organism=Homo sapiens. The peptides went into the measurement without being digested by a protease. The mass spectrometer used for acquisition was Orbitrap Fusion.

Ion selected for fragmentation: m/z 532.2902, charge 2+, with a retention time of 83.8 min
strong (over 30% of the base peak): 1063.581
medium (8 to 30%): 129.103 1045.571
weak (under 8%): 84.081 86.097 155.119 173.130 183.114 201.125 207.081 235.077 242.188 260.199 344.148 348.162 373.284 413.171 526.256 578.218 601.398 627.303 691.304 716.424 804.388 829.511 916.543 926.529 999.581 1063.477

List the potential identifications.
M[Oxidation]SLDDIIKL
How sure: 99%

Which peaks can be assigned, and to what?
84.081 (imm. K-NH3); 86.097 (imm. L/I); 207.081 (a2); 235.077 (b2); 242.188 (y2-H2O); 260.199 (y2); 344.148 (internal LDD); 348.162 (b3); 373.284 (y3); 578.218 (b5); 601.398 (y5); 627.303 (b6-CH4SO); 691.304 (b6); 716.424 (y6); 804.388 (b7); 829.511 (y7); 916.543 (y8); 1063.581 (precursor)

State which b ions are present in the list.
b2, b3, b5, b6 and b7.